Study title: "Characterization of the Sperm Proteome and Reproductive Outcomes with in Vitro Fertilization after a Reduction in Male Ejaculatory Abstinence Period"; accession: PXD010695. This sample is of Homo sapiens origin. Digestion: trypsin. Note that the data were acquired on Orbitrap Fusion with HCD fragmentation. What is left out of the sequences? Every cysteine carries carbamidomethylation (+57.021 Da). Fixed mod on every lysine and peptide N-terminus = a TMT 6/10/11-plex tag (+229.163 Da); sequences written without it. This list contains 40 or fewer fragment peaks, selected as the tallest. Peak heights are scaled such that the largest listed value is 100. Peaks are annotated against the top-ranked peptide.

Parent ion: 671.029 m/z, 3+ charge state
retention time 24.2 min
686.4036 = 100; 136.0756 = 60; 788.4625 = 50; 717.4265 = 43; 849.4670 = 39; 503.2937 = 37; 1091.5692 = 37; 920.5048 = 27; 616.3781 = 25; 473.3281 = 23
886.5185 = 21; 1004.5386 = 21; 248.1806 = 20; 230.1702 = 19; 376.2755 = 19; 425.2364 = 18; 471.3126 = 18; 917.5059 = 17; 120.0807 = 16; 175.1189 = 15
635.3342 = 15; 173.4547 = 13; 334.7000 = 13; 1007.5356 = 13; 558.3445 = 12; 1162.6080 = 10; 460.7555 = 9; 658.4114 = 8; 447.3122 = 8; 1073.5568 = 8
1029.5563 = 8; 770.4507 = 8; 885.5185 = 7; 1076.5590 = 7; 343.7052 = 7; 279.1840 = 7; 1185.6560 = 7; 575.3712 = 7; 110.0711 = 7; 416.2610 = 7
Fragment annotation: y1 (175.1189), y3 (416.2610), y4 (503.2937), y5 (616.3781), y6 (717.4265), y7 (788.4625), y8 (917.5059), y9 (1004.5386), y10 (1091.5692), y11 (1162.6080), b2 (471.3126), b3 (558.3445), b4 (686.4036), b5 (849.4670), b6 (920.5048), b7 (1007.5356), y7-18 (770.4507), y10-18 (1073.5568), b8-18 (1076.5590), a4 (658.4114), imm(Y) (136.0756), tag ion (230.1702)
Best hit: LQSQYASSEATISQLR
Match confidence: firm
Elemental formula: C83[13C]4H144N23[15N]O30
Calculated mass: 2010.0585 Da
Share of listed intensity explained: 72%
Backbone bonds with an ion: 13 of 15
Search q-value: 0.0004
Species: Homo sapiens
Precursor neutral mass: 2010.065 Da
Stretches of unproven order: L1-Q2, Q14-L15